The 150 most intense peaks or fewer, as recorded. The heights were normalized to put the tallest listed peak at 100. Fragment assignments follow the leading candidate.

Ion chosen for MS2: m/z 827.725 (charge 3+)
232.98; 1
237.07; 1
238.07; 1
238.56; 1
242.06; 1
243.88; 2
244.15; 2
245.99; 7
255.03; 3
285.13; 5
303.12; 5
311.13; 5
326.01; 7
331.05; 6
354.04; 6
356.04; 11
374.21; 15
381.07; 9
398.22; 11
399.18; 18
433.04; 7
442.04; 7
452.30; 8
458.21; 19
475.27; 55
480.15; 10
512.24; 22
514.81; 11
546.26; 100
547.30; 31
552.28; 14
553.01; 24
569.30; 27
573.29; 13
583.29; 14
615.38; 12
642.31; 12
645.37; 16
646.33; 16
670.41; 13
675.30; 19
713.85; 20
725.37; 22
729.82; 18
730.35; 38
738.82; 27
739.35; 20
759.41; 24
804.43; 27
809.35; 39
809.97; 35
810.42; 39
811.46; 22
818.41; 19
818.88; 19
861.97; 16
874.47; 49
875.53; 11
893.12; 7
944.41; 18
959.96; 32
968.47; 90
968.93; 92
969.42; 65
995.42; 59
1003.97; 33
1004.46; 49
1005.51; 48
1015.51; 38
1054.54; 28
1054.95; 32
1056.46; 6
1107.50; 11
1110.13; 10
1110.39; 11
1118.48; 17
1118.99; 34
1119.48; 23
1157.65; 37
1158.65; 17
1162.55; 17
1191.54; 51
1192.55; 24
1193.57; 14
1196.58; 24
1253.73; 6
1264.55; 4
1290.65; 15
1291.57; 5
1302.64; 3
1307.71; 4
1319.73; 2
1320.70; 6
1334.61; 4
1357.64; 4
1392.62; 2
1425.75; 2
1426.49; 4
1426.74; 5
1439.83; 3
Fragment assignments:
374.21: y3 +QAR
475.27: y4 +T
546.26: y5 +A
645.37: y6 +V
759.41: y7 +N
874.47: y8 +D
1005.51: y9 +M
1191.54: y11 +GE
1319.73: y12 +Q
398.22: b3 +LHF
675.30: b6 +YGG
944.41: b9 +PTA
1015.51: b10 +A
1162.55: b11 +F
1290.65: b12 +Q
738.82: b14^2 +GE
804.43: b15^2 +M
861.97: b16^2 +D
968.93: b18^2 +NV
1004.46: b19^2 +A
1054.95: b20^2 +T
1118.99: b21^2 +Q
458.21: y4-17
1302.64: y12-17
729.82: b14-18^2
547.30: y5 13C
875.53: y8 13C
1192.55: y11 13C
1291.57: b12 13C
Leading candidate: LHFYGGPTAAFQGEMDNVATQAR (0.99)
Chemical formula: C109H161N31O34S
Calculated mass: 2480.1543 Da
Measured neutral mass: 2480.153 Da

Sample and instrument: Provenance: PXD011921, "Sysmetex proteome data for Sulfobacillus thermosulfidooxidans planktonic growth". Part of a biomining project studying planktonic and biofilm cells of acidophilic bacteria during bioleaching of chalcopyrite, with single and mixed species cultures and different inoculation orders. This dataset covers the proteome of planktonic Sulfobacillus thermosulfidooxidans cells. Experimental condition: organism: Sulfobacillus thermosulfidooxidans; strain: DSM 9293; genome: GCF_900176145.1; material: planktonic cells. Protease for the digest: trypsin. Instrument of acquisition: LTQ Orbitrap Elite. Fragment masses are of low resolution, good to about 0.5 m/z.